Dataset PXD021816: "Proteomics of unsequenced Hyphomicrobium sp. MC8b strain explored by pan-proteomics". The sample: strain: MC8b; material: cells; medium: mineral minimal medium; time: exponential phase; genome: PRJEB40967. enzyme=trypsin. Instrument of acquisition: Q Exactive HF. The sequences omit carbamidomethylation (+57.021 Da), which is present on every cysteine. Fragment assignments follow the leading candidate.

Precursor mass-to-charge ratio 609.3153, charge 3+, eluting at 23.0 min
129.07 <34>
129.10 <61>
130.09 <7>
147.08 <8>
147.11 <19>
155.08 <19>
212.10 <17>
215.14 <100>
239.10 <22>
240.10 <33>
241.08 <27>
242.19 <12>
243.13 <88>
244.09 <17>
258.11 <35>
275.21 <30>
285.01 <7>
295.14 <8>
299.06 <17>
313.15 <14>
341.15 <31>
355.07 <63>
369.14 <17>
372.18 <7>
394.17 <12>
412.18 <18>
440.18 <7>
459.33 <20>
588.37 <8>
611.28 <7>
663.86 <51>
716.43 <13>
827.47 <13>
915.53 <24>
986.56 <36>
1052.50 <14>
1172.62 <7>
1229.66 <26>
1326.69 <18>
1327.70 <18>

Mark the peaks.
215.14 = a2, 243.13 = b2, 129.10 = y1-H2O, 663.86 = y13++, 986.56 = y9, 258.11 = EQ internal, 240.10 = EQ-H2O internal, 341.15 = PGGE internal, 275.21 = y2, 1229.66 = y12, 915.53 = y8, 459.33 = y4, 155.08 = PG internal, 147.11 = y1, 1327.70 = y13 isotope, 412.18 = EQPG internal, 1326.69 = y13, 212.10 = PGG internal, 244.09 = GGE internal, 242.19 = LK internal, 130.09 = y1-NH3, 372.18 = b3, 1172.62 = y11

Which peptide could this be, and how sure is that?
  LEEQPGGEAEQQAALKK	0.99

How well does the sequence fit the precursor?
The calculated m/z equals 609.3145; accordingly, the error equals +1.3 ppm.

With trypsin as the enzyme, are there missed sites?
1 missed: after K16.

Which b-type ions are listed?
b2 and b3.